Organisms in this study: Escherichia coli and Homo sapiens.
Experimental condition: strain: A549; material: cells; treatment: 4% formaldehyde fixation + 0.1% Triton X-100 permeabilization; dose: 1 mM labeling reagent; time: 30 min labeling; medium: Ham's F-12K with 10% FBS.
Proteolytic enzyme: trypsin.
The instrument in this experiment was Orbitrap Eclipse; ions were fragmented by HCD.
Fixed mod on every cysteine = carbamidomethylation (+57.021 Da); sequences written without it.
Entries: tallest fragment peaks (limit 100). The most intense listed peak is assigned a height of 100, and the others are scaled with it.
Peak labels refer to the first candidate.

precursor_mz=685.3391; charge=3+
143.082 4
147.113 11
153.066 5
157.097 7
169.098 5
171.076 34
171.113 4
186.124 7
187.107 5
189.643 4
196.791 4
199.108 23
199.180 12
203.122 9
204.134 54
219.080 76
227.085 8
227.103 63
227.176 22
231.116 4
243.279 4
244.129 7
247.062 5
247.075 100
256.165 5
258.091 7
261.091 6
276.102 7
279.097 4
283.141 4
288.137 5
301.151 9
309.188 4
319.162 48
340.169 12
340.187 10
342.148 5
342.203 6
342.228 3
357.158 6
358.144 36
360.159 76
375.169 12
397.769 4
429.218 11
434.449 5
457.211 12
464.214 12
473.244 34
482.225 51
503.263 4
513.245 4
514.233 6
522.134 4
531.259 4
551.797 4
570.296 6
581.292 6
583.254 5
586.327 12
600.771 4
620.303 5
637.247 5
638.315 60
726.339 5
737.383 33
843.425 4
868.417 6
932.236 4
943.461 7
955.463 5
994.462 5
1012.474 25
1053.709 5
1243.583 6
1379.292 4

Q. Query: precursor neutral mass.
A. The m/z less the proton mass (1.00728), all multiplied by 3, is 2052.995 Da.

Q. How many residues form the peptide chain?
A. The peptide has 19 residues.

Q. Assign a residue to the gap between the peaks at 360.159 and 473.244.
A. The difference is 113.085, which corresponds to leucine or isoleucine (L/I), residue mass 113.084.

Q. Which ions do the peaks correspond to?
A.
147.113  y1
204.134  y2
319.162  y3
482.225  y4
581.292  y5
638.315  y6
737.383  y7
868.417  y8
955.463  y9
1012.474  y10
247.075  b2
360.159  b3
473.244  b4
586.327  b5
943.461  b8
186.124  y2-H2O
187.107  y2-NH3
301.151  y3-H2O
464.214  y4-H2O
994.462  y10-H2O
342.148  b3-H2O
219.080  a2
157.097  int. VG
199.108  int. PE-CO
199.180  int. II-CO
203.122  int. MV-CO
227.103  int. PE
227.176  int. II
231.116  int. MV
244.129  int. VGS
256.165  int. VGV
258.091  int. GSM-H2O
261.091  int. EM
276.102  int. GSM
279.097  int. YN(deam)
288.137  int. MVG
340.187  int. LPE
358.144  int. PEM
375.169  int. MVGS
457.211  int. PEMV
514.233  int. PEMVG

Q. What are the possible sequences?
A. DMIILPEMVGSMVGVYN(deam)GK
Posterior probability: 0.99